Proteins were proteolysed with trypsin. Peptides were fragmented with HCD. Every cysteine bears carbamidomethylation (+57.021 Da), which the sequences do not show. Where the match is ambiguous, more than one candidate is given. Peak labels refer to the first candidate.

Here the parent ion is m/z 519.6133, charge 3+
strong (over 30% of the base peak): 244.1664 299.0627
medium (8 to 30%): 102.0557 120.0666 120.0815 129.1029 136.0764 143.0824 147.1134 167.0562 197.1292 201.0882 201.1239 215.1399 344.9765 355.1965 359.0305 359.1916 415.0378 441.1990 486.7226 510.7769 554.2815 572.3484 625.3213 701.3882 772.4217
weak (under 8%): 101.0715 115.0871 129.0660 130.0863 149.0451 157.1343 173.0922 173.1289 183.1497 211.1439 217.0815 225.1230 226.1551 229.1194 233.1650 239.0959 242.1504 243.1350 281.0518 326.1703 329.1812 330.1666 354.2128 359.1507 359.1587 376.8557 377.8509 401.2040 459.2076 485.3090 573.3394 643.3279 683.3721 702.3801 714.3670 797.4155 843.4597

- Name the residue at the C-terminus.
  K (lysine).

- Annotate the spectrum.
  147.1134 (y1 +K), 244.1664 (y2 +P), 485.3090 (y4 +LQ), 572.3484 (y5 +S), 701.3882 (y6 +E), 772.4217 (y7 +A), 843.4597 (y8 +A), 243.1350 (b2 +EI), 459.2076 (b4 +TD), 643.3279 (b6 +IA), 714.3670 (b7 +A), 129.1029 (y1-H2O), 130.0863 (y1-NH3), 226.1551 (y2-H2O), 354.2128 (y3-H2O), 355.1965 (y3-NH3), 683.3721 (y6-H2O), 225.1230 (b2-H2O), 326.1703 (b3-H2O), 441.1990 (b4-H2O), 554.2815 (b5-H2O), 625.3213 (b6-H2O), 102.0557 (a1), 215.1399 (a2), 329.1812 (int(SLQ)), 330.1666 (int(ITD)), 359.1587 (int(AAES)), 401.2040 (int(TDIA)), 101.0715 (imm(Q))

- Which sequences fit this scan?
  EITDIAAAAESLQPK [0.99]

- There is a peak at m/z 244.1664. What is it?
  m/z 244.1664: y2, the last 2 residues (PK), charge 1+.

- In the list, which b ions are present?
  b2, b4, b6 and b7.

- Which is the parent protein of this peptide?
  Helicase SRCAP (SRCAP, Q6ZRS2), residues 583 to 597.